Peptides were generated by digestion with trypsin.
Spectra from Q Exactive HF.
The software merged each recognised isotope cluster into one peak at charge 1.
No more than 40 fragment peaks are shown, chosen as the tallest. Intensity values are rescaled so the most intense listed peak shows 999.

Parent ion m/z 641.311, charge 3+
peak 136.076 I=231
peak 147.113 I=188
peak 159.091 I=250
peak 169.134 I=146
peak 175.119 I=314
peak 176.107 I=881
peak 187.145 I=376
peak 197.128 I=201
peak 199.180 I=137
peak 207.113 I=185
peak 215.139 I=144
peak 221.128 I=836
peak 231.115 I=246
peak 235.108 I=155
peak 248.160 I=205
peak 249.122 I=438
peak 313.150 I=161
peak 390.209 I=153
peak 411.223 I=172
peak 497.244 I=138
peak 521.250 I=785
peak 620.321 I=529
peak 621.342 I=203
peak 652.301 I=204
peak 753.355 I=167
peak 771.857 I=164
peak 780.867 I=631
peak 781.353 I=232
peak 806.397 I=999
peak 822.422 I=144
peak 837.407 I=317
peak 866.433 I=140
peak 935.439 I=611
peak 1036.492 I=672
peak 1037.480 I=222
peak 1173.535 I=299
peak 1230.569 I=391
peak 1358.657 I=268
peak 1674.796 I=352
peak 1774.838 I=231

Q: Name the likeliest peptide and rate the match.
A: FTISDKGHTEWVSC[+57.0215]VR
Conf.: 0.99

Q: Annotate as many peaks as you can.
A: y(1) (175.119); y(4) (521.250); y(5) (620.321); y(6) (806.397); y(7) (935.439); y(8) (1036.492); y(9) (1173.535); y(10) (1230.569); y(11) (1358.657); y(13)++ (780.867); y(14)++ (837.407); y(15) (1774.838); b(2) (249.122); y(13)-H2O++ (771.857); b(2)-H2O (231.115); a(2) (221.128); internal-TI-CO (187.145); internal-TI-H2O (197.128); internal-TI (215.139); imm. W (159.091)

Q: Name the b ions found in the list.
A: b2.

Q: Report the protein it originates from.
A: Uncharacterized protein (BJF96_g993, A0A2J8FT54), residues 140 to 155.

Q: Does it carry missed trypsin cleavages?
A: 1, after K6.

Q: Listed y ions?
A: y1, y4, y5, y6, y7, y8, y9, y10, y11, y13, y14 and y15.